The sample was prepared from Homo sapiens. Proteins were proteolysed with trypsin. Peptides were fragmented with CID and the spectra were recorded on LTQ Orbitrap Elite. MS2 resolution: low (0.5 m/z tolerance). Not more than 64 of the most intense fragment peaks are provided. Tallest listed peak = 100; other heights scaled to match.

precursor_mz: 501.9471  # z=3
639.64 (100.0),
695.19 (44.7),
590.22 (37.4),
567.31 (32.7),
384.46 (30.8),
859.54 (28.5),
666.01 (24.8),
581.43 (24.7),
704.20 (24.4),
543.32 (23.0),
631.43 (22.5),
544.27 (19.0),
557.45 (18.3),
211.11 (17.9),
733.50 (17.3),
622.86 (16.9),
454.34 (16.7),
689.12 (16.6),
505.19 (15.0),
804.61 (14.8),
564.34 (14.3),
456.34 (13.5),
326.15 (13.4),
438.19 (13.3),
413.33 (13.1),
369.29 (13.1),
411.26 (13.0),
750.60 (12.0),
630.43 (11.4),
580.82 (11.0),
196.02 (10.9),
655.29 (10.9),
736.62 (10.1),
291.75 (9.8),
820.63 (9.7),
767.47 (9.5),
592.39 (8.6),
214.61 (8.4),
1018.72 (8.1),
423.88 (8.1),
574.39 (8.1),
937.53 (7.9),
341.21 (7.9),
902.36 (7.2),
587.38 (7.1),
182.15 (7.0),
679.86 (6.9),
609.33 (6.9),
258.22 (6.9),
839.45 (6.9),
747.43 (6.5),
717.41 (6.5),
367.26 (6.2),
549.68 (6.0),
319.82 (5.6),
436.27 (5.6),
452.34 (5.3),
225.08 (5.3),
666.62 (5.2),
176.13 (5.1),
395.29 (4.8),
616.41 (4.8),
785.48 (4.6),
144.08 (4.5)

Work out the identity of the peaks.
543.32: y4
630.43: y5
767.47: y6
384.46: y6++
937.53: y8
590.22: y10++
639.64: y11++
704.20: y12++
326.15: b3
454.34: b4
567.31: b5
369.29: b7++
438.19: b8++
622.86: b11++
679.86: b12++
580.82: y10-H2O++
436.27: b4-H2O

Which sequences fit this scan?
PEVQLVAHSPWLK (99%)

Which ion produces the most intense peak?
Peak m/z 639.64 -> y11++: the last 11 residues (VQLVAHSPWLK), charge 2+.